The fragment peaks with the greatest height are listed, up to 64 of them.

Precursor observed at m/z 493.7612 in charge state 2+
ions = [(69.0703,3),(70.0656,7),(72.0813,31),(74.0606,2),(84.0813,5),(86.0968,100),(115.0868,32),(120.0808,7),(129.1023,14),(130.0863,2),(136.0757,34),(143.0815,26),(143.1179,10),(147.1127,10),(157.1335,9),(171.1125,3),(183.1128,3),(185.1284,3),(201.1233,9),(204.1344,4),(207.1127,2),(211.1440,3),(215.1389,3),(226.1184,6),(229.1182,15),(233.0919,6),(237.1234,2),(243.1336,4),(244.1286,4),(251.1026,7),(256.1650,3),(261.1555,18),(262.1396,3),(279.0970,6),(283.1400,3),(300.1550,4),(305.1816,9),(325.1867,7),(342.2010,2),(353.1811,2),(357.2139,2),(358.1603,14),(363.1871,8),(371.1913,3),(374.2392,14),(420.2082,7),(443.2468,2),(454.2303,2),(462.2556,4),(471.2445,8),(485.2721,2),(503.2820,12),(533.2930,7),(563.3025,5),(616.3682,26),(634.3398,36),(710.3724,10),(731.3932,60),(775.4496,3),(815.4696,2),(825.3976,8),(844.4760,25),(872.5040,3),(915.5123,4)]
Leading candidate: [Gln->pyro-Glu]-QAAVTLDTGK [near certain]
Modifications: cyclisation to pyroglutamate on the N-terminus | Molecular formula: C42H71N11O16 | Error: -0.2 ppm | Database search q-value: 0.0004 | From protein: Copper resistance protein CopC/CopD (NVIE_014300, A0A060HK45) | Protein's organism: Nitrososphaera viennensis | Order not fixed by the main ion series: Q1-V4
Peak assignments: 72.0813 [immonium V], 74.0606 [immonium T], 84.0813 [immonium K-NH3], 86.0968 [immonium L/I], 129.1023 [y1-H2O], 130.0863 [y1-NH3], 147.1127 [y1], 204.1344 [y2], 226.1184 [a3], 305.1816 [y3], 325.1867 [a4], 353.1811 [b4], 420.2082 [y4], 454.2303 [b5], 533.2930 [y5], 634.3398 [y6]

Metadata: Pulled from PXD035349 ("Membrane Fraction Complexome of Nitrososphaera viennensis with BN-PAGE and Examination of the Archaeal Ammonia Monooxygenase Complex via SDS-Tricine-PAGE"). organism=Nitrososphaera viennensis EN76. Sample details: strain: EN76; material: membrane fraction; medium: freshwater medium with ammonium chloride and pyruvate; setting: continuous bioreactor culture; extract: n-dodecyl-beta-D-maltoside solubilised membrane proteins, gel bands. Cleaved with trypsin. Mass spectrometer: Q Exactive HF. Fragments with a clear isotope pattern were recalculated as singly charged ions.